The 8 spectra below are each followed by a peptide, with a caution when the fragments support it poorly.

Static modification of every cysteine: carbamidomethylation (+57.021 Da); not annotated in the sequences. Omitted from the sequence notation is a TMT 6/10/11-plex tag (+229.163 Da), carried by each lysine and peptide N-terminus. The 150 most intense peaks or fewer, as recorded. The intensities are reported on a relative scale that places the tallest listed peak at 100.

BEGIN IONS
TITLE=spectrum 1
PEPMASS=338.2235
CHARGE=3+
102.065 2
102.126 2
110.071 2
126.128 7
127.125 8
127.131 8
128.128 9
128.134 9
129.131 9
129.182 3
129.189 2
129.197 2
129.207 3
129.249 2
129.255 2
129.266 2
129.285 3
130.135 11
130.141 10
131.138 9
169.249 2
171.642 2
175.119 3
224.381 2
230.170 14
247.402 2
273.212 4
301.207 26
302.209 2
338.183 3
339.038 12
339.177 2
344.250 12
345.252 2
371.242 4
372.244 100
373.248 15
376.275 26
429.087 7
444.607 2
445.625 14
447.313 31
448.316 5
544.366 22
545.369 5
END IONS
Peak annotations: none
Best hit: no confident match

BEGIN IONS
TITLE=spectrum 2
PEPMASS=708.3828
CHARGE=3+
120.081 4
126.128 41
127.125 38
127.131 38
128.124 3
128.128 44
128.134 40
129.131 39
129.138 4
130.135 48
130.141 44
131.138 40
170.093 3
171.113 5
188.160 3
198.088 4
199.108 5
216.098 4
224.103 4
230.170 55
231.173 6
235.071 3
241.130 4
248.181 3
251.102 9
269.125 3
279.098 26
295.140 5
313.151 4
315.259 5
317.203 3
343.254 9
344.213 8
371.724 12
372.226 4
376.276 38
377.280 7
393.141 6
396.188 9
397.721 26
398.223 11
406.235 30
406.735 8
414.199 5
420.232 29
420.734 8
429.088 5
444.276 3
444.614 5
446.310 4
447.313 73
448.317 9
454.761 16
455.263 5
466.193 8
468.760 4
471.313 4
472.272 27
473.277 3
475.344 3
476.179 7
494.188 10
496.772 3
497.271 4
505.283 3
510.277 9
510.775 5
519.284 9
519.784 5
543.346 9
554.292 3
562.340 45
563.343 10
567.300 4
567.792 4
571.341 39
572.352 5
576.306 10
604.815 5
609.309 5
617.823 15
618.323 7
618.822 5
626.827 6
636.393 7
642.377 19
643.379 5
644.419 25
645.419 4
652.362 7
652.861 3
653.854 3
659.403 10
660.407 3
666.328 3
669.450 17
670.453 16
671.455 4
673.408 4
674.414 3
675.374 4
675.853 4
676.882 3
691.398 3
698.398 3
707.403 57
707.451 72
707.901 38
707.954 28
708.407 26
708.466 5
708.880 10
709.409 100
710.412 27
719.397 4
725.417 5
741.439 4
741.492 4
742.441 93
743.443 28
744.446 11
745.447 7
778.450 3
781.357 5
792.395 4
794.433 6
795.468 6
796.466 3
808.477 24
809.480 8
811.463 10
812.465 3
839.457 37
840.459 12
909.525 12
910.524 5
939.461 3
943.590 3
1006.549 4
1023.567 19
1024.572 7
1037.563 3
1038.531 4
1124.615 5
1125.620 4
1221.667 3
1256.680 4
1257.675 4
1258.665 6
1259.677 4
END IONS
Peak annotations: none
Best hit: unassigned

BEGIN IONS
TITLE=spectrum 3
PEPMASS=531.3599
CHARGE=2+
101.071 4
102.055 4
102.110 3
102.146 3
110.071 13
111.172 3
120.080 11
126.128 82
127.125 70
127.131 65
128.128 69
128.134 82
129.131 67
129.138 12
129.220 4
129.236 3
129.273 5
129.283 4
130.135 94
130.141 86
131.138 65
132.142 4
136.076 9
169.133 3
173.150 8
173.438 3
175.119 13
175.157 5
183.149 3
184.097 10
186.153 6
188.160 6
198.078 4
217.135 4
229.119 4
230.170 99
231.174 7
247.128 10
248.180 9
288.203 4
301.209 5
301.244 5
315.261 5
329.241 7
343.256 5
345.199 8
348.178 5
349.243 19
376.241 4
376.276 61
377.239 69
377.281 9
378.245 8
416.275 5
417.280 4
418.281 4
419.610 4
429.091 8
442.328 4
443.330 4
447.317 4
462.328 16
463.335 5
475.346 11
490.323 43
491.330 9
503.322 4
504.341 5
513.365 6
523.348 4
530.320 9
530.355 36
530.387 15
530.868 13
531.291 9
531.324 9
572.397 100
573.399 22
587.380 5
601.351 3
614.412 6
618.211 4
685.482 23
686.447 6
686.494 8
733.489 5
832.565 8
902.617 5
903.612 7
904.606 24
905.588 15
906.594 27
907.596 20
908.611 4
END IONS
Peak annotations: none
Best hit: unknown

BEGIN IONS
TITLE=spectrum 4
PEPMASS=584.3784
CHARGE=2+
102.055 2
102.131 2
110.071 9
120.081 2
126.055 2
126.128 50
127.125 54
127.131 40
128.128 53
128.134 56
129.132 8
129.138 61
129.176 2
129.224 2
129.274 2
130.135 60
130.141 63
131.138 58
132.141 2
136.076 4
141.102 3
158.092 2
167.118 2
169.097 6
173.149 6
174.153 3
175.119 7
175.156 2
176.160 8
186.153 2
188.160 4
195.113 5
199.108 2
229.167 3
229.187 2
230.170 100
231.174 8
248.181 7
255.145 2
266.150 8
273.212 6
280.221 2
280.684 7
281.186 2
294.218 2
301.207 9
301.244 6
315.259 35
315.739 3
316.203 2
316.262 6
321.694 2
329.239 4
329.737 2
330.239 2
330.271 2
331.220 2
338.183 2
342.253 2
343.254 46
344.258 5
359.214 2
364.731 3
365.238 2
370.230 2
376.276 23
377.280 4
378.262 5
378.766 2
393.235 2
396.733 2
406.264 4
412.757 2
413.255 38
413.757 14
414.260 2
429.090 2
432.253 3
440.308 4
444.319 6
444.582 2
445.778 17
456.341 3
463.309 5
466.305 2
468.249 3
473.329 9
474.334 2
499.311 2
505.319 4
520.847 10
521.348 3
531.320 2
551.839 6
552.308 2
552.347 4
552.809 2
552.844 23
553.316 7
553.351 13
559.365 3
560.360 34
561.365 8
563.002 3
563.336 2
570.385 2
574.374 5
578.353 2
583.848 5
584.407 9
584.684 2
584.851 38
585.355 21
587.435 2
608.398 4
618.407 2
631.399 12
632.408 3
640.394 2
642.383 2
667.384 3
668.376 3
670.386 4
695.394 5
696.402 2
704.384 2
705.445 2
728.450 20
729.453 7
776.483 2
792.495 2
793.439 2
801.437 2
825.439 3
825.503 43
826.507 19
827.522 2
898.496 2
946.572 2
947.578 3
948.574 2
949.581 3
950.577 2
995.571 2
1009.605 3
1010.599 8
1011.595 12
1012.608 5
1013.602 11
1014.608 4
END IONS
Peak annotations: 376.276 is y1 +K, 463.309 is y2 +S, 560.360 is y3 +P, 631.399 is y4 +A, 316.203 is y4^2+, 728.450 is y5 +P, 364.731 is y5^2+, 825.503 is y6 +P, 413.255 is y6^2+, 343.254 is b1 +L, 440.308 is b2 +P, 608.398 is b4 +PA, 705.445 is b5 +P, 315.259 is a1, 266.150 is internal-PPA, 230.170 is cleaved tag, 126.128 is tag reporter, 127.125 is tag reporter, 127.131 is tag reporter, 128.128 is tag reporter, 128.134 is tag reporter, 129.132 is tag reporter, 129.138 is tag reporter, 130.135 is tag reporter, 130.141 is tag reporter, 131.138 is tag reporter, 132.141 is tag reporter M+1, 231.174 is cleaved tag M+1, 316.262 is a1 M+1, 344.258 is b1 M+1, 377.280 is y1 M+1, 413.757 is y6^2+ M+1, 414.260 is y6^2+ M+2, 561.365 is y3 M+1, 632.408 is y4 M+1, 729.453 is y5 M+1, 826.507 is y6 M+1
Best hit: LPPAPSK - more likely than not, 80% or anything else - less likely, 20%

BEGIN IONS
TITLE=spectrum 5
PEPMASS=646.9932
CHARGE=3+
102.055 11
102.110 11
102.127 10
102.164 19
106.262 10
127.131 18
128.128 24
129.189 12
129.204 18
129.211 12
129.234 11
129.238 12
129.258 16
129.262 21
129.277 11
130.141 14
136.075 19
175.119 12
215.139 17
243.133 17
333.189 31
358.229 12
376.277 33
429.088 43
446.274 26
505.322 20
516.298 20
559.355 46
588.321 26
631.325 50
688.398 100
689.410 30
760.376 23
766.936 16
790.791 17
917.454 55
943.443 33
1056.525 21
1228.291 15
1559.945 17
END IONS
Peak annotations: none
Best hit: none found

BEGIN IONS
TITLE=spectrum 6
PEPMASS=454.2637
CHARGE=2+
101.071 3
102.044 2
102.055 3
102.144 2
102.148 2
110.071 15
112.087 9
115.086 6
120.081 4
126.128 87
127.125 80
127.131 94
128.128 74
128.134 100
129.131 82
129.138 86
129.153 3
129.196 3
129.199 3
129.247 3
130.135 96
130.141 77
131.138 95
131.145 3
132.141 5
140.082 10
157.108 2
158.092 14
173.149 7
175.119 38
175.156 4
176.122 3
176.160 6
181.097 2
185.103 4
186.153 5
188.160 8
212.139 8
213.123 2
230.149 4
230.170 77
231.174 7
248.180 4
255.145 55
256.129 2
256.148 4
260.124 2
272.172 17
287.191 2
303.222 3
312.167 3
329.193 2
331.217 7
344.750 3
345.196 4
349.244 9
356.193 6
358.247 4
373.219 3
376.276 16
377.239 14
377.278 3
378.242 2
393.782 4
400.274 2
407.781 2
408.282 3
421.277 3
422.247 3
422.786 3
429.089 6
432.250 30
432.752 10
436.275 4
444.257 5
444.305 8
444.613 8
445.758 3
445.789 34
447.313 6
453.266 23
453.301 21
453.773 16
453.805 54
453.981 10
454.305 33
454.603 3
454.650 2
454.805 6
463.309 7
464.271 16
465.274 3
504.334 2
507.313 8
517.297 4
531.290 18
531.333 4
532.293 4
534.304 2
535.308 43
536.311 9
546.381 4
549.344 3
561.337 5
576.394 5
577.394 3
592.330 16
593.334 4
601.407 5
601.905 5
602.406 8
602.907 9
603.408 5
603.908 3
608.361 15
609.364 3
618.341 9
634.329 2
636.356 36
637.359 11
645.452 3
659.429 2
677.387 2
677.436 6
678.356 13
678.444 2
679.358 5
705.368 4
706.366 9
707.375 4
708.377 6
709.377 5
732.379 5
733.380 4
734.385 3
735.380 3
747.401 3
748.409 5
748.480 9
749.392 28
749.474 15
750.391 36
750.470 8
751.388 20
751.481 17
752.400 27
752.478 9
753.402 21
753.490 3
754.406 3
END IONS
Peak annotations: none
Best hit: no reliable match

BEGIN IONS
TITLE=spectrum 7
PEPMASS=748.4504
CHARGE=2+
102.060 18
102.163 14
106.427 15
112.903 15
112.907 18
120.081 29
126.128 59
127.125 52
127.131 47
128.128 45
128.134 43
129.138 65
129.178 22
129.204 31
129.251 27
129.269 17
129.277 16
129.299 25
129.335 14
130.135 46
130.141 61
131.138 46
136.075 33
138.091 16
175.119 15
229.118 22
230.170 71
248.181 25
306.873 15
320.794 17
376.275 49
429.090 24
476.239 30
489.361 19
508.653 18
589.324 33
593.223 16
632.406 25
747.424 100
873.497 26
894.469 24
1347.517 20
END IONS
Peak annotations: 376.275 is y1 +K, 489.361 is y2 +I, 476.239 is b2 +MD, 589.324 is b3 +L, 894.469 is b6 +FSA, 120.081 is imm. F, 230.170 is cleaved tag, 126.128 is tag reporter, 127.125 is tag reporter, 127.131 is tag reporter, 128.128 is tag reporter, 128.134 is tag reporter, 129.138 is tag reporter, 130.135 is tag reporter, 130.141 is tag reporter, 131.138 is tag reporter
Best hit: MDLFSALIK - highly likely, 85% or anything else - less likely, 15%
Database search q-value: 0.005

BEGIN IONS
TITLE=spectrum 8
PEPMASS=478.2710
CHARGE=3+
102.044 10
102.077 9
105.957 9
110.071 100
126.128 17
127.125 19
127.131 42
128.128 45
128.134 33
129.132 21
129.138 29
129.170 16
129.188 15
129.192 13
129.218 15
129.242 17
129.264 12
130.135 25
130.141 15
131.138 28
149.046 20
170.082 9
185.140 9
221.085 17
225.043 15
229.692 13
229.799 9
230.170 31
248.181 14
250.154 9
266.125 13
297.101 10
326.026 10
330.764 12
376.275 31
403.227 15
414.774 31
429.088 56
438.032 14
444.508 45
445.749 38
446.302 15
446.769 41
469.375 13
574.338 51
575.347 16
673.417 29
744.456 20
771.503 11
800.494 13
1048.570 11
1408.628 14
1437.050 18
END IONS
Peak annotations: none
Best hit: no reliable match

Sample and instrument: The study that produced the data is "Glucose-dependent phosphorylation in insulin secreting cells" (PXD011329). Sample source (organism): Rattus norvegicus. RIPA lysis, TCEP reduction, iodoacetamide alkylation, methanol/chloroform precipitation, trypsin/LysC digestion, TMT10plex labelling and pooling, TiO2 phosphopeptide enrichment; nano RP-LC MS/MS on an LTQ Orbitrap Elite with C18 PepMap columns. Cleaved with trypsin. Analysis was carried out on LTQ Orbitrap Elite.